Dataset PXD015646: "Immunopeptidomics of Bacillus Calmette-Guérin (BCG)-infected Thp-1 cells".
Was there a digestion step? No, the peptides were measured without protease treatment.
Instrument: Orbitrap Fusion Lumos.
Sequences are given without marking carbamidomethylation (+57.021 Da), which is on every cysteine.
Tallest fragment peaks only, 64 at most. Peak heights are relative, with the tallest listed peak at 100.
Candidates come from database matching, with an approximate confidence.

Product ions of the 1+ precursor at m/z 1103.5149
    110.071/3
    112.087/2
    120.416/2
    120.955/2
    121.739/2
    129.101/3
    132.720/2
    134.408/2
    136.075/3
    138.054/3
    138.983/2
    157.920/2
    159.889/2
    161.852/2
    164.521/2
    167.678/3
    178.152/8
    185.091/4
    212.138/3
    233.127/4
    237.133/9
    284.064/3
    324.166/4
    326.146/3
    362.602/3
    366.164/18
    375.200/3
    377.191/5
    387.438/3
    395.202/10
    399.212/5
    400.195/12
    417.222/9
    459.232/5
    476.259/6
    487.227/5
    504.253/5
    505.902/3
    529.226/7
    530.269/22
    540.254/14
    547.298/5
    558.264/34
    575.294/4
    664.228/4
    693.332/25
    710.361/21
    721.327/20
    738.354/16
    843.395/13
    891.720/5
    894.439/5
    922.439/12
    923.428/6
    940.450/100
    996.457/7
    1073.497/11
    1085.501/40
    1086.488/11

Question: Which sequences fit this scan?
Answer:
  YPRSAYPSY [99%]

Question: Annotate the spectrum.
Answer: 940.450 y8+ | 1085.501 prec-H2O+ | 558.264 b5-NH3+ | 710.361 a6+ | 721.327 b6-NH3+ | 366.164 y3+ | 738.354 b6+ | 843.395 y7+ | 922.439 b8+ | 1086.488 prec-NH3+ | 417.222 b3+ | 529.226 y4+ | 923.428 y8-NH3+ | 476.259 a4+ | 547.298 a5+ | 487.227 b4-NH3+ | 504.253 b4+ | 894.439 a8+ | 575.294 b5+ | 233.127 a2+ | 185.091 int. PS | 136.075 imm. Y | 112.087 imm. R-NH3

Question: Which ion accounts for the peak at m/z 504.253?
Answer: The annotation at m/z 504.253 is b4+, which stands for the first 4 residues (YPRS), charge 1+.

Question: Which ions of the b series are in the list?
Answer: b3, b4, b5, b6 and b8.

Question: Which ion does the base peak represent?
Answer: The peak at m/z 940.450 is assigned to y8+, which represents the last 8 residues (PRSAYPSY), charge 1+.

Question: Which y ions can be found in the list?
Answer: y3, y4, y7 and y8.